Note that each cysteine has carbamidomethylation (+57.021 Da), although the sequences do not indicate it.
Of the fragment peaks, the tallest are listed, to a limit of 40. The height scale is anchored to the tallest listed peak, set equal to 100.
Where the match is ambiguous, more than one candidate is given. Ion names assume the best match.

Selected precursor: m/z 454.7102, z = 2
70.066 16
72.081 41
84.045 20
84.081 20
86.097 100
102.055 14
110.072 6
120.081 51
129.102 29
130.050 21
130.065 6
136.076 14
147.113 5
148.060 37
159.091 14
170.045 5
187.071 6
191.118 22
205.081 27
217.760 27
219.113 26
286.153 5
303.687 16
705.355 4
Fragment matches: Imm-V at 72.081 | Imm-E-H2O at 84.045 | Imm-E at 102.055 | Imm-F at 120.081 | y1-H2O+ at 130.050 | y1+ at 148.060 | Imm-W at 159.091 | y2-H2O+ at 187.071 | a2+ at 191.118 | y2+ at 205.081 | b2+ at 219.113 | int(VW) at 286.153
Call: AFVWEAGE
Match probability: 90%
Modified residues: none; Monoisotopic mass: 907.4076 Da; Precursor error: -1.9 ppm; Backbone bonds with an ion: 3 of 7; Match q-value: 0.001; Observed mass: 907.406 Da

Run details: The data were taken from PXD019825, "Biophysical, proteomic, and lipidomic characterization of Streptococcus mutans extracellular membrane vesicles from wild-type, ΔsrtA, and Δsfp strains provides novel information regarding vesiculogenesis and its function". The sample was prepared from Streptococcus mutans serotype C. Experimental condition: material: cytoplasmic membrane; medium: Terleckyj defined medium; genotype: wild type. Protein cleavage by trypsin. For these measurements the instrument was Q Exactive HF.